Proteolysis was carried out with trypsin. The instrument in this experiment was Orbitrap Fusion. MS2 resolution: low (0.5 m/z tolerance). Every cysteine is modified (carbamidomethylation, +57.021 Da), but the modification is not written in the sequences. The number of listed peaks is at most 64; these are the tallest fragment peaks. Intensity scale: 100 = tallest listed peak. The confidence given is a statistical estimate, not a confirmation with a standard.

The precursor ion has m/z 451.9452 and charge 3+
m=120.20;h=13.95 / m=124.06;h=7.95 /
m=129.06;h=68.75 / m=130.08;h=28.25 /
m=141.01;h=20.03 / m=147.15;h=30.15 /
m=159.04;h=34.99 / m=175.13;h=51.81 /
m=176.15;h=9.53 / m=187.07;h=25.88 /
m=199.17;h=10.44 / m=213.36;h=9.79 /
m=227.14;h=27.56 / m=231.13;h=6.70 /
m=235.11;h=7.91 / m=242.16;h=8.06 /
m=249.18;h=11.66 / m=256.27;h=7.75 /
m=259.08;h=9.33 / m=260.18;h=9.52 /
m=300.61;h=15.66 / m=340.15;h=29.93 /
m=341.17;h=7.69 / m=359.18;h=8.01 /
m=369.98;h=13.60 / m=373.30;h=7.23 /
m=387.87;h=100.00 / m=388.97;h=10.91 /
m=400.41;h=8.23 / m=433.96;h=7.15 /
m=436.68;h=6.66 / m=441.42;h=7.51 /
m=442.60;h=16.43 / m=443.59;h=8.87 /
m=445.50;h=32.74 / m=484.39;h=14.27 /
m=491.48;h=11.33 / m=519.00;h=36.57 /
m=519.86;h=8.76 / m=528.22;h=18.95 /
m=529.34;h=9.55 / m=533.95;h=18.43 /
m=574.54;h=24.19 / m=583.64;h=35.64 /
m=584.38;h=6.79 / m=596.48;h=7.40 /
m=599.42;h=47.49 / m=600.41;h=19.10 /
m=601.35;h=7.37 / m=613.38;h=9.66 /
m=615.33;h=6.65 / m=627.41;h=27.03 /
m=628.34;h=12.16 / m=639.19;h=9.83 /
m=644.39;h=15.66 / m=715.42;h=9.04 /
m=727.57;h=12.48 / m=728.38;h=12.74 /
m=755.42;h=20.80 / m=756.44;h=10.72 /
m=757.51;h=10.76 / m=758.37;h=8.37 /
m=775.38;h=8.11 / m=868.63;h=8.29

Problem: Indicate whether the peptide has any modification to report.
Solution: Nope.

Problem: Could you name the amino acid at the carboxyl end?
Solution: Lysine, symbol K.

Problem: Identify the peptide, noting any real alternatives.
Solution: VRNTGVKPEILK
Probability: 99%

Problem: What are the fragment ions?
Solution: y1-H2O or b2(2+) (129.06), y1 (147.15), b2 (256.27), y2 (260.18), y3 (373.30), y8(2+) (442.60), b9(2+) (491.48), b5 (528.22), y5 (599.42), y5 13C (600.41), b6 (627.41), b6 13C (628.34), y6 (727.57), b7 (755.42), b7 13C (756.44)

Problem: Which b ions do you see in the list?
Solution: b2, b5, b6, b7 and b9.